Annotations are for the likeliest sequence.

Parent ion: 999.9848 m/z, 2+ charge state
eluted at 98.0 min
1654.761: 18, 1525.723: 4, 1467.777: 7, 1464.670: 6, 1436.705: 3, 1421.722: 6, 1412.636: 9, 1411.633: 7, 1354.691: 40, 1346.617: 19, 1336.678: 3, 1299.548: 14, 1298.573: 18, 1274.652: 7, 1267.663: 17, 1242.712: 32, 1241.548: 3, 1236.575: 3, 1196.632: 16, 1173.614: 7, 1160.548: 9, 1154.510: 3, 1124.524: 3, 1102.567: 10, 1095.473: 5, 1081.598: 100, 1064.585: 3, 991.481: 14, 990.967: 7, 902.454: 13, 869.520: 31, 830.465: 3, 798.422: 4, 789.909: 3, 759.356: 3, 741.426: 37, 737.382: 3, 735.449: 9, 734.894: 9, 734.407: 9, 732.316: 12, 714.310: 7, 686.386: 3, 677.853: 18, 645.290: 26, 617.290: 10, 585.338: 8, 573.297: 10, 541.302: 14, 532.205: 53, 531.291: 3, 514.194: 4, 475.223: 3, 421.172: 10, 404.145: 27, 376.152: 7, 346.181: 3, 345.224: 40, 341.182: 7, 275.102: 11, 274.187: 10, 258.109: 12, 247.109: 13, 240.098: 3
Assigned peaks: 345.22 y3 | 531.29 y5 | 741.43 y7 | 869.52 y8 | 1081.60 y10 | 541.30 y10^2 | 1196.63 y11 | 1267.66 y12 | 1354.69 y13 | 677.85 y13^2 | 1467.78 y14 | 798.42 y15^2 | 275.10 b2 | 404.15 b3 | 532.21 b4 | 645.29 b5 | 732.32 b6 | 1654.76 b15 | 1064.59 y10-NH3 | 1336.68 y13-H2O | 789.91 y15-NH3^2 | 514.19 b4-H2O | 714.31 b6-H2O | 1241.55 b11-NH3 | 247.11 a2 | 376.15 a3 | 617.29 a5 | 991.48 parent-NH3^2 | 240.10 int. EQ-H2O | 258.11 int. EQ | 341.18 int. PDK | 421.17 int. YEQ
Call: (pyro)-QYEQISADPDKPLADGIR - firm, 99%
Formula: C87H135N23O31
Monoisotopic mass: 1997.9694 Da
Bonds covered: 11 of 17
Species: Homo sapiens
Observed mass: 1997.955 Da
Order not fixed by the main ion series: Q1-Y2, P9-D10, P12-L13, A14-D15, G16-R18

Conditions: The sample analysed here came from Homo sapiens. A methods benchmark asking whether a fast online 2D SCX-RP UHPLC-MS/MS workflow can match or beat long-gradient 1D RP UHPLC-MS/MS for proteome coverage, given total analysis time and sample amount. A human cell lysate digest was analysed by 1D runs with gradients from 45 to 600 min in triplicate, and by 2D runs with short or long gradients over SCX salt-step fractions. Sample details: run type: fraction series; material: cell lysate tryptic digest; method: 2D SCX-RP UHPLC-MS/MS, long gradients; fraction: SCX 10 mM salt step. The experiment used HCD for fragmentation.